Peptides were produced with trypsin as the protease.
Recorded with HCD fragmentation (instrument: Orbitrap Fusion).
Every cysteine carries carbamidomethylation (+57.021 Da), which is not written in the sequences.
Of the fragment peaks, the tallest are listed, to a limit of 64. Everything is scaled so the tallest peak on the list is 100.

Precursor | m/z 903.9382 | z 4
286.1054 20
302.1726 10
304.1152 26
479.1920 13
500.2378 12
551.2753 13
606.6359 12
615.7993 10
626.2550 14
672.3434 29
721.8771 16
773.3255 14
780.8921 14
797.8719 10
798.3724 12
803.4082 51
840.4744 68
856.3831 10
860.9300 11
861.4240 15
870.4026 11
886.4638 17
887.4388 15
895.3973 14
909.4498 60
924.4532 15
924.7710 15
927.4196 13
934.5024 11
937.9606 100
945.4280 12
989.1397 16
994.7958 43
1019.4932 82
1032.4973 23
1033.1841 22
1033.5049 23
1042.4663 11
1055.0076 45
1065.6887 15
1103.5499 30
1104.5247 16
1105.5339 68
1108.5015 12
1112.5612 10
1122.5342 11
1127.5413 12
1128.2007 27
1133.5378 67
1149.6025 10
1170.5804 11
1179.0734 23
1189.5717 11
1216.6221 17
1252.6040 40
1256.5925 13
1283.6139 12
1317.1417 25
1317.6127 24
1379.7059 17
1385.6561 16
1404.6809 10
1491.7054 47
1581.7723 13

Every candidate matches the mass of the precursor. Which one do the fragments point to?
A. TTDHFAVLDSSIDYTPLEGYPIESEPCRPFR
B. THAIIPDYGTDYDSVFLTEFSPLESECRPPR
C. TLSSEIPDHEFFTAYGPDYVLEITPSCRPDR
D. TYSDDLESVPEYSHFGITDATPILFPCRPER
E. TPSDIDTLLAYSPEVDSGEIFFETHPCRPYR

C, that is, TLSSEIPDHEFFTAYGPDYVLEITPSCRPDR.

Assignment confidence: confident, 99%
Peak identities: int SSE-H2O = 286.1054, b3 = 302.1726, int SSE = 304.1152, int PDHE = 479.1920, b5-H2O = 500.2378, y9++ = 551.2753, y15+++ = 606.6359, y10++ = 615.7993, int PDHEF = 626.2550, y11++ = 672.3434, y12++ = 721.8771, int PDHEFF = 773.3255, y13++ = 803.4082, y14++ = 860.9300, y14++ 13C = 861.4240, y7-NH3 = 870.4026, y15++ = 909.4498, y16++ = 937.9606, y25+++ = 994.7958, y17++ = 1019.4932, y26+++ = 1032.4973, y18++ = 1055.0076, y28+++ = 1104.5247, y19++ = 1105.5339, y29+++ = 1133.5378, y20++ = 1179.0734, y21++ = 1252.6040, b11 = 1256.5925, y22++ = 1317.1417, y23++ = 1385.6561, y25++ = 1491.7054